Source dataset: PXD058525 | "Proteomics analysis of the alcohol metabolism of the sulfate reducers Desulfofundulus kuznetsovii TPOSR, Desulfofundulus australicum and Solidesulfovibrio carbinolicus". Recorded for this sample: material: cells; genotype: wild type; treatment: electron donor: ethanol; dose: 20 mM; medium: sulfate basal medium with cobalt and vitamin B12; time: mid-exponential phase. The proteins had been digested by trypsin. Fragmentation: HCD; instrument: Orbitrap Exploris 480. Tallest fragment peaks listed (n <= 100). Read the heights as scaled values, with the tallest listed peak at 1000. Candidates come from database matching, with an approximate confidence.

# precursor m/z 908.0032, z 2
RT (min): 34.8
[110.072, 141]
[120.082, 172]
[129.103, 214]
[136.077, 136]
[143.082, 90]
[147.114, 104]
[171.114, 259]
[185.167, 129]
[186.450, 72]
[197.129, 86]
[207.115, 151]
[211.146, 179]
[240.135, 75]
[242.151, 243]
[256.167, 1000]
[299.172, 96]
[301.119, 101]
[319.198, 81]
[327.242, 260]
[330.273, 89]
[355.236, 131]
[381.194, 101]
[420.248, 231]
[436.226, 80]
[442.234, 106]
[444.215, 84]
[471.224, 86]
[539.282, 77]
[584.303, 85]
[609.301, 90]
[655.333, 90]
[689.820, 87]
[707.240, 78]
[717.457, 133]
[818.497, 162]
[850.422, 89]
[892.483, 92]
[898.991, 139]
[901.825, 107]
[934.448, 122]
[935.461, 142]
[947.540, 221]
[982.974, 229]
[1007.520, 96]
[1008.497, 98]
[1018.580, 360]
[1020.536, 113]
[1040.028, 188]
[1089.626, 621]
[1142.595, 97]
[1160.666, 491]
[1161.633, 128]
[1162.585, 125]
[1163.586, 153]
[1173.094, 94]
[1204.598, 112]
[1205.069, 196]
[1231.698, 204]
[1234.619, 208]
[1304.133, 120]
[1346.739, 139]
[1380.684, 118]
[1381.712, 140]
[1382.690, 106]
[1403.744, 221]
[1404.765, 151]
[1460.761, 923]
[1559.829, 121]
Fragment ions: 147.11 y1 +K; 319.20 y3 +AT; 420.25 y4 +T; 717.46 y7 +ALL; 818.50 y8 +T; 947.54 y9 +E; 1018.58 y10 +A; 1089.63 y11 +A; 1160.67 y12 +A; 1231.70 y13 +A; 1346.74 y14 +D; 1403.74 y15 +G; 1460.76 y16 +G; 1559.83 y17 +V; 143.08 b2 +AA; 256.17 b3 +L; 355.24 b4 +V; 584.30 b7 +GGD; 655.33 b8 +A; 129.10 y1-H2O; 327.24 a4; 898.99 p-H2O++
Putative peptide: AALVGGDAAAAETALLTATK [very strong]
Mods: none
Chemical formula: C78H135N21O28
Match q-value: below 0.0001
Precursor neutral mass: 1813.992 Da